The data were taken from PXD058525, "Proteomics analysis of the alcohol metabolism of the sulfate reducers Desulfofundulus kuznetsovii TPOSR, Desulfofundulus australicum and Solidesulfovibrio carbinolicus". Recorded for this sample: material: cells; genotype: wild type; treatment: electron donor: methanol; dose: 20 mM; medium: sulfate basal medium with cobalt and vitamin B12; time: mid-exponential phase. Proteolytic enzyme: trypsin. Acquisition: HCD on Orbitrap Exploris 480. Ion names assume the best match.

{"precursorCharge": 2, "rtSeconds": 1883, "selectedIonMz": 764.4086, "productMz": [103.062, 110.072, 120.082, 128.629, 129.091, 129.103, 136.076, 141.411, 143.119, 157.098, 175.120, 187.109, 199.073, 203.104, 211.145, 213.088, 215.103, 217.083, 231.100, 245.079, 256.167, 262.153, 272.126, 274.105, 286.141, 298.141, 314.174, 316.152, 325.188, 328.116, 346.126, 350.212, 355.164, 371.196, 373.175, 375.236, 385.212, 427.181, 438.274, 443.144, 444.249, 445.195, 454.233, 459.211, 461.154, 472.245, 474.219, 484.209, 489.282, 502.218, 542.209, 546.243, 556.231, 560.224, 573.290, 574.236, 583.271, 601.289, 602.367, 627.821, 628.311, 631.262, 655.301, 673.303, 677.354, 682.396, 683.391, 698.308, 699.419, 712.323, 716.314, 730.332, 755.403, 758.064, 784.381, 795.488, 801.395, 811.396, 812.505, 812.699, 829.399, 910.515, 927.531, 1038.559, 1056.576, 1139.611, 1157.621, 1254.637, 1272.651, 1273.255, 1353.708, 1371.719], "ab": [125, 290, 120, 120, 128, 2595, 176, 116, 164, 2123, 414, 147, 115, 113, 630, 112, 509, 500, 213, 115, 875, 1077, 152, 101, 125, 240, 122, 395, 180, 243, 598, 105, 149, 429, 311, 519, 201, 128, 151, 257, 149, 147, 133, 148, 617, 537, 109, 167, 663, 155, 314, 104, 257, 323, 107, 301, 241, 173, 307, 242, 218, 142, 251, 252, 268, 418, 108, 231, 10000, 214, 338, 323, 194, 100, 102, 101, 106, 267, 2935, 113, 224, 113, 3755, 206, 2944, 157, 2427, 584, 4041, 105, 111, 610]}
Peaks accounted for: 699.419 is y6; 1272.651 is y11; 927.531 is y8; 1056.576 is y9; 812.505 is y7; 129.103 is a2; 1157.621 is y10; 157.098 is b2; 262.153 is y2; 256.167 is b3; 489.282 is y4; 211.145 is internal-LP; 461.154 is internal-DTED; 1371.719 is y12; 346.126 is internal-DTE; 1254.637 is y11-H2O; 472.245 is b5; 375.236 is y3; 215.103 is internal-VD; 217.083 is internal-DT; 371.196 is b4; 682.396 is y6-NH3; 175.120 is y1; 316.152 is internal-VDT; 716.314 is b7; 602.367 is y5; 677.354 is y12-H2O++; 811.396 is b8-H2O; 328.116 is internal-DTE-H2O; 627.821 is y11-H2O++; 583.271 is b6-H2O; 298.141 is internal-VDT-H2O; 698.308 is b7-H2O; 829.399 is b8; 628.311 is y11-NH3++; 231.100 is internal-TE; 1038.559 is y9-H2O; 755.403 is precursor-H2O++; 325.188 is internal-PLN; 601.289 is b6; 1139.611 is y10-H2O; 438.274 is internal-LPLN; 444.249 is a5; 459.211 is internal-TEDL; 187.109 is internal-VD-CO; 445.195 is internal-VDTE; 454.233 is b5-H2O; 314.174 is internal-VVD; 199.073 is internal-DT-H2O; 245.079 is internal-ED; 203.104 is internal-TE-CO; 213.088 is internal-TE-H2O; 1353.708 is b13; 573.290 is a6
Leading candidate: GVVDTEDLPLNISR
Confidence: 0.99
Mods: none
Formula: C65H110N18O24
Precursor error: +5.6 ppm
Cleavages seen: 12 of 13
Source protein: Chaperone protein HtpG (htpG, A0A4P6HHB8)
Position in protein: 314-327
Observed mass: 1526.803 Da